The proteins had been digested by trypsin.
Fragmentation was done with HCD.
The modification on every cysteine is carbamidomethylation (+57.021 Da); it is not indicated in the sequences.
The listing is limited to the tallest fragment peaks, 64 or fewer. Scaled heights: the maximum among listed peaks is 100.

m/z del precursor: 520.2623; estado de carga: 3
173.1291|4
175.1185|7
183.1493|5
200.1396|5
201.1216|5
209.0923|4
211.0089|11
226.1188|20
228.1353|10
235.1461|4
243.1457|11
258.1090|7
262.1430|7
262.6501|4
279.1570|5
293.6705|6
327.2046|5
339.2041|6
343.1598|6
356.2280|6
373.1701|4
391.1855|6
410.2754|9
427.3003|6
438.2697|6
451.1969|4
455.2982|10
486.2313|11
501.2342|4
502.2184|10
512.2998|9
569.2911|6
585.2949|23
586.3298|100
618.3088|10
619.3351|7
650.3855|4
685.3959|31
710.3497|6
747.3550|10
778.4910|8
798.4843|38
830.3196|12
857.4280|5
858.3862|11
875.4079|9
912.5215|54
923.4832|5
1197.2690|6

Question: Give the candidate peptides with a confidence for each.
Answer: NKENVVQEVQEDK
Match confidence: near certain
Lower-ranked matches: none in contention

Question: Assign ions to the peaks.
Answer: 226.1188 b(2)-NH3, 243.1457 b(2), 262.1430 y(2), 327.2046 internal-VVQ, 343.1598 internal-ENV, 373.1701 y(3)-H2O, 391.1855 y(3), 486.2313 b(4), 501.2342 y(4)-H2O, 502.2184 y(4)-NH3, 585.2949 b(5), 618.3088 y(5), 747.3550 y(6), 858.3862 y(7)-NH3, 875.4079 y(7)
Looks chimeric with: KNIVPQVSR/2 at m/z 520.81, with 175.1185 y(1), 356.2280 b(3), 455.2982 b(4), 586.3298 y(5), 685.3959 y(6), 798.4843 y(7), 912.5215 y(8)